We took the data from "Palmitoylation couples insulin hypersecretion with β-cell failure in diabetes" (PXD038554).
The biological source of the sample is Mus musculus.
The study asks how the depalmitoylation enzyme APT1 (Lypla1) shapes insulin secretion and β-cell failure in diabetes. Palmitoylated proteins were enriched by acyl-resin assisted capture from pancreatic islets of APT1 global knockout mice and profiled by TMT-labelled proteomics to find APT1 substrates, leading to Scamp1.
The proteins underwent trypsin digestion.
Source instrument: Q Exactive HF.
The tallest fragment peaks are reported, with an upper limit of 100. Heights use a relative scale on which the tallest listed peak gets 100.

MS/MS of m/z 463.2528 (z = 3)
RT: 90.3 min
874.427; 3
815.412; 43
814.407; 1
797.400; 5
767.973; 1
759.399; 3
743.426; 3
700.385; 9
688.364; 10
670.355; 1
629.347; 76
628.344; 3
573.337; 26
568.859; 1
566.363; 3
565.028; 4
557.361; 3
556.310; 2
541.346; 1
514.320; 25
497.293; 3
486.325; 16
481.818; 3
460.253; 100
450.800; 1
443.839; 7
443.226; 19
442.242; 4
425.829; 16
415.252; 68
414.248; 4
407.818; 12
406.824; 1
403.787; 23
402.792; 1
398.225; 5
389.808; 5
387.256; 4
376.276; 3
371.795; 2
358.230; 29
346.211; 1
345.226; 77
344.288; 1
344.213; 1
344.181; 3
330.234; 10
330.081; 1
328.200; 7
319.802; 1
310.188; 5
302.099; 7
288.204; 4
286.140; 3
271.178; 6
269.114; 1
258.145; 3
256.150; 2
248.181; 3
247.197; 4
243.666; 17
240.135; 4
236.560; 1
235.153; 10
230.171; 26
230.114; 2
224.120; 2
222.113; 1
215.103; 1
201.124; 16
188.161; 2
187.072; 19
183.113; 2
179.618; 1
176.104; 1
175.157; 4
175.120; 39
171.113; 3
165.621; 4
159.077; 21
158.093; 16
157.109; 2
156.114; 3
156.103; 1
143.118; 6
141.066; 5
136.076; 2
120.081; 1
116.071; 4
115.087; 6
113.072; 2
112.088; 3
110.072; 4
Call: [TMT6plex]-QGVDADIN[Deamidated]GLR [near certain]
PTMs: a TMT 6/10/11-plex tag on the N-terminus and deamidation on N8; Chemical formula: C55[13C]4H99N16[15N]O21; Calculated monoisotopic mass: 1386.7306 Da; Share of listed intensity explained: 76%; Cleavages seen: 10 of 10; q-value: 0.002; Species: Homo sapiens; Observed mass: 1386.737 Da
Ion assignments:
460.25: y4
345.23: y3
629.35: b4
415.25: b2
815.41: b6
175.12: y1
358.23: b1
230.17: whole tag
573.34: y5
514.32: b3
159.08: internal-DA-CO
443.23: y4-NH3
187.07: internal-DA
486.33: a3
158.09: y1-NH3
688.36: y6
330.23: a1
700.39: b5
302.10: internal-DAD
328.20: y3-NH3
143.12: internal-GL-CO
271.18: y2-NH3
797.40: b6-H2O
398.23: b2-NH3
442.24: y4-H2O
288.20: y2
387.26: a2
874.43: y8
286.14: internal-VDA
497.29: b3-NH3
112.09: imm R-NH3
171.11: internal-GL
759.40: y7
556.31: y5-NH3
157.11: y1-H2O
215.10: internal-VD
670.36: y6-H2O